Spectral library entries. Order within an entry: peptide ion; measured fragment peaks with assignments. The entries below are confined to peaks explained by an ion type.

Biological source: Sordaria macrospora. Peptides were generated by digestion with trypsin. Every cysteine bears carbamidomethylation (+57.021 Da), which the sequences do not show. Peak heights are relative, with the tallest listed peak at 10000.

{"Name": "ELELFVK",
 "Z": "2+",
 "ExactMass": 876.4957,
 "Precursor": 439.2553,
 "peaks": [[72.081,943,"immonium V"],[84.045,1943,"immonium E-18"],[84.081,1264,"immonium K-17"],[86.097,10000,"immonium L/I"],[102.055,6224,"a1"],[120.081,2498,"immonium F"],[129.102,2474,"y1-18"],[130.086,3156,"y1-17"],[147.113,8772,"y1"],[215.139,6567,"a2"],[219.149,2145,"internal FV-28"],[225.123,5315,"b2-18"],[228.172,800,"y2-18"],[233.164,232,"internal LF-28"],[243.133,2615,"b2"],[246.181,7678,"y2"],[247.144,669,"internal FV"],[261.159,1537,"internal LF"],[354.166,4475,"b3-18"],[372.189,1301,"internal ELF-18"],[390.201,1969,"internal ELF"],[393.249,8853,"y3"],[467.250,1358,"b4-18"],[489.271,169,"internal ELFV"],[506.334,6086,"y4"],[617.366,3334,"y5-18"],[635.376,6284,"y5"]]}
Certainty: confident

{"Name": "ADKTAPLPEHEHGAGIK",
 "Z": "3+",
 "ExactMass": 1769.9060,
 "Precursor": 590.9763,
 "peaks": [[129.102,4641,"y1-18"],[130.086,714,"y1-17"],[141.102,186,"internal AP-28"],[145.097,248,"internal TA-28"],[147.113,974,"y1"],[159.076,117,"a2"],[169.097,446,"internal AP"],[173.092,213,"internal TA"],[183.149,1179,"internal PL-28"],[187.072,203,"b2"],[199.107,230,"internal PE-28"],[209.092,169,"internal PE-18"],[211.144,712,"internal PL"],[227.102,203,"internal PE"],[244.129,713,"b5^2"],[270.145,345,"internal TAP"],[282.181,107,"internal APL"],[297.156,557,"b3-18"],[315.165,350,"b3"],[317.216,351,"y3"],[398.202,376,"b4-18"],[416.213,807,"b4"],[445.276,573,"y5"],[469.236,629,"b5-18"],[470.229,121,"b5-17"],[487.250,713,"b5"],[528.766,281,"y10-18^2"],[528.957,155,"y15^3"],[567.299,108,"y16^3"],[582.334,1172,"y6"],[594.318,386,"y11^2"],[630.263,196,"internal PEHEH"],[642.838,1835,"y12^2"],[669.359,150,"y13-18^2"],[678.356,1244,"y13^2"],[679.382,164,"b7-18"],[693.371,130,"y7-18"],[697.387,364,"b7"],[703.338,118,"internal PLPEHE"],[711.384,1203,"y7"],[719.871,167,"y14-18^2"],[848.437,2150,"y8"],[923.478,108,"b9"],[977.475,463,"y9"],[1056.511,349,"y10-18"],[1074.532,10000,"y10"],[1169.592,152,"y11-18"],[1187.606,449,"y11"],[1284.657,356,"y12"],[1456.753,872,"y14"],[1770.920,998,"prec"]]}
Certainty: confident

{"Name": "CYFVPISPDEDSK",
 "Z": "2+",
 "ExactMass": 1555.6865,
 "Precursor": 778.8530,
 "peaks": [[120.081,5278,"immonium F"],[129.102,193,"y1-18"],[136.076,326,"immonium Y"],[183.149,724,"internal PI-28"],[211.144,447,"internal PI"],[234.144,279,"y2"],[298.176,405,"internal PIS"],[349.172,115,"y3"],[457.155,304,"internal PDED"],[478.213,208,"y4"],[494.236,744,"y9^2"],[544.187,313,"internal PDEDS"],[672.284,220,"y6-18"],[690.294,1917,"y6"],[759.310,172,"y7-18"],[890.410,399,"y8"],[969.450,465,"y9-18"],[987.462,10000,"y9"]]}
Certainty: confident

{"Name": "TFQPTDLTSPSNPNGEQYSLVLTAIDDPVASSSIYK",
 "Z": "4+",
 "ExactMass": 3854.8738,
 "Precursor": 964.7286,
 "peaks": [[268.166,533,"internal PVA"],[276.134,323,"internal FQ"],[281.125,357,"internal PSN-18"],[299.135,494,"internal PSN"],[310.176,1000,"y2"],[314.135,720,"internal PTD"],[344.147,313,"internal IDD"],[377.182,1284,"b3"],[398.166,318,"internal PNGE"],[415.184,262,"internal AIDD"],[526.226,449,"internal PNGEQ"],[528.269,807,"internal PTDLT"],[597.322,1110,"y5"],[615.298,761,"internal PTDLTS"],[684.357,2126,"y6"],[689.285,309,"internal PNGEQY"],[690.307,635,"b6"],[755.395,2725,"y7"],[785.383,782,"b7-18"],[803.396,1263,"b7"],[886.434,900,"b8-18"],[904.445,1426,"b8"],[951.516,10000,"y9"],[973.463,1721,"b9-18"],[991.475,2040,"b9"],[1066.544,4260,"y10"],[1157.553,460,"b11-18"],[1163.557,433,"y11-18"],[1181.569,9355,"y11"],[1272.584,413,"b12-17"],[1276.639,433,"y12-18"],[1289.604,1262,"b12"],[1294.655,6943,"y12"],[1365.693,3379,"y13"],[1466.741,2825,"y14"],[1561.811,394,"y15-18"],[1579.823,1294,"y15"],[2567.283,447,"y24"]]}
Certainty: confident